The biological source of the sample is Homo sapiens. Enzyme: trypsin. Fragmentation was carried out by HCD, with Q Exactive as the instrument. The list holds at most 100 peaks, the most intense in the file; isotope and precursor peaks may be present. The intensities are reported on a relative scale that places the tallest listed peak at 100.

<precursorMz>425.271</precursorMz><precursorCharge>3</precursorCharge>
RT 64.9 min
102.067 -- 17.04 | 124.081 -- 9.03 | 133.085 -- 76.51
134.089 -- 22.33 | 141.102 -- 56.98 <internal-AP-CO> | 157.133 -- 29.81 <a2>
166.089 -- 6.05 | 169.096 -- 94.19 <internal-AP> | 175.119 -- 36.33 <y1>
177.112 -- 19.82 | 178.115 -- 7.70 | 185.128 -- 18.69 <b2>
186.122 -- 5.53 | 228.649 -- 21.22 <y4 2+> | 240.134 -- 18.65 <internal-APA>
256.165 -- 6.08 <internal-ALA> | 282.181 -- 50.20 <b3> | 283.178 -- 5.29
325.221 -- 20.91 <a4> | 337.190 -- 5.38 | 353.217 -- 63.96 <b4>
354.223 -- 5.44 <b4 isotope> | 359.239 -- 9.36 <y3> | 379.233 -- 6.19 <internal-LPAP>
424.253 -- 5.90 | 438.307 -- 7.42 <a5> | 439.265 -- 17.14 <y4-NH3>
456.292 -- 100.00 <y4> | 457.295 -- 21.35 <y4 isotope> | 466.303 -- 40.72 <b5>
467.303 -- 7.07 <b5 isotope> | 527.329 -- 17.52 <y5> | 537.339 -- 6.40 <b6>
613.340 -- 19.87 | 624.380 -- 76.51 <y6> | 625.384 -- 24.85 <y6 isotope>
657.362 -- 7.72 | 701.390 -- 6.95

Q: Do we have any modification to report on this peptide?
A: No reportable modification.

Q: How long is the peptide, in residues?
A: Peptide length = 13 residues.

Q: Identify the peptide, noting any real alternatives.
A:
#1 LAPALALPAPALR (confidence 99%)

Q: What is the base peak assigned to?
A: The identity of the m/z 456.292 peak is y4: the last 4 residues (PALR), charge 1+.

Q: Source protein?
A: Serine protease 56 (PRSS56, P0CW18), residues 424 to 436.